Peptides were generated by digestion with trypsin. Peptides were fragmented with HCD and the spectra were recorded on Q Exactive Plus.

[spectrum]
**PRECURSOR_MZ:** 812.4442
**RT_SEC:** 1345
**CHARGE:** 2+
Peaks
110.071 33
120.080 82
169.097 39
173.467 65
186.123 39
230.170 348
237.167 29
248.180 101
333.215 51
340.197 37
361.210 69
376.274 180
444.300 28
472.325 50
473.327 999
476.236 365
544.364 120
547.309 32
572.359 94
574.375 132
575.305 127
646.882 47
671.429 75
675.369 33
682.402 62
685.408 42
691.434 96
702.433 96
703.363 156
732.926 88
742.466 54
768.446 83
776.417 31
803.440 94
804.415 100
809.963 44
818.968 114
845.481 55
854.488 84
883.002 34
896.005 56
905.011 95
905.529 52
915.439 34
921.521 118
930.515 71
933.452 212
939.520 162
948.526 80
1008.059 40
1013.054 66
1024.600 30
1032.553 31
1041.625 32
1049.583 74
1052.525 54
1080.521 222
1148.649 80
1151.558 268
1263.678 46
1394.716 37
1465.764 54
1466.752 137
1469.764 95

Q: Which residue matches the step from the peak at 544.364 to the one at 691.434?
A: The observed gap, 147.070, agrees with the residue mass of phenylalanine (F), 147.068.

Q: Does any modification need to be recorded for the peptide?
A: Yes, it bears a TMT 6/10/11-plex tag on the N-terminus and a TMT 6/10/11-plex tag on K10.

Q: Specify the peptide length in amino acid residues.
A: 10 residues.

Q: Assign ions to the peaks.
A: y1 376.274, y2 473.327, y3 544.364, y4 691.434, y6 921.521, y7 1049.583, y8 1148.649, y9 1263.678, b1 361.210, b2 476.236, b3 575.305, b4 703.363, b5 804.415, b6 933.452, b7 1080.521, b8 1151.558, y7-NH3 1032.553, b6-H2O 915.439, a1 333.215, a3 547.309, a4 675.369, a5 776.417, a7 1052.525, precursor-H2O++ 803.440, int(AP) 169.097, immonium F 120.080, whole tag 230.170

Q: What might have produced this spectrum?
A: [TMT6plex]-MDVQTEFAPK[TMT6plex]
Posterior probability: 0.99

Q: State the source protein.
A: Oxidoreductase-like protein (CTHT_0016700, G0S2C0, Chaetomium thermophilum), residues 107 to 116.

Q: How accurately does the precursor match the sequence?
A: Expected m/z 812.4445; deviation -0.3 ppm.

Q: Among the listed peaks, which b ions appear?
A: b1, b2, b3, b4, b5, b6, b7 and b8.

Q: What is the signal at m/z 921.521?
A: The peak at m/z 921.521 is assigned to y6, which represents the last 6 residues (TEFAPK), charge 1+.